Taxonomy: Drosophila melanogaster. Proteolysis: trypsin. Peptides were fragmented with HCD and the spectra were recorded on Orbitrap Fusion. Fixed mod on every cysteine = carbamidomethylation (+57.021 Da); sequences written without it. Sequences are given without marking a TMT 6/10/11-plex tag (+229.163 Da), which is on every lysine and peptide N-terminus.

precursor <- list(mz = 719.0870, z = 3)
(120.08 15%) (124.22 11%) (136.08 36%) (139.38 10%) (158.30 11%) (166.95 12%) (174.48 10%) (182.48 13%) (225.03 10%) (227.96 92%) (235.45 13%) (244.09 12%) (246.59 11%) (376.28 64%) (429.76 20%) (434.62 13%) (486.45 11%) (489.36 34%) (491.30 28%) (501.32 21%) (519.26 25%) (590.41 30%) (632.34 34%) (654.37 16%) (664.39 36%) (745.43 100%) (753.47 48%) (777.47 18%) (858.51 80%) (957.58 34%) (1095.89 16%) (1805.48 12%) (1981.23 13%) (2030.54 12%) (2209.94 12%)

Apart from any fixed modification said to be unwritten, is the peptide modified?
No, none.

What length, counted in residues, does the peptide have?
Number of residues: 15.

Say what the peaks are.
y1+ (376.28), y2+ (489.36), y3+ (590.41), y4+ (753.47), b3+ (519.26), b4+ (632.34), b5+ (745.43), b6+ (858.51), b7+ (957.58), imm. Y (136.08)

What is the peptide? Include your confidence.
{"SSDLLLVMSNLYTLK": "almost certain"}

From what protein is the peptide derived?
UTP--glucose-1-phosphate uridylyltransferase (Ugp, Q9VSW1), residues 409 to 423 (not unique: other genes encoding it, 1).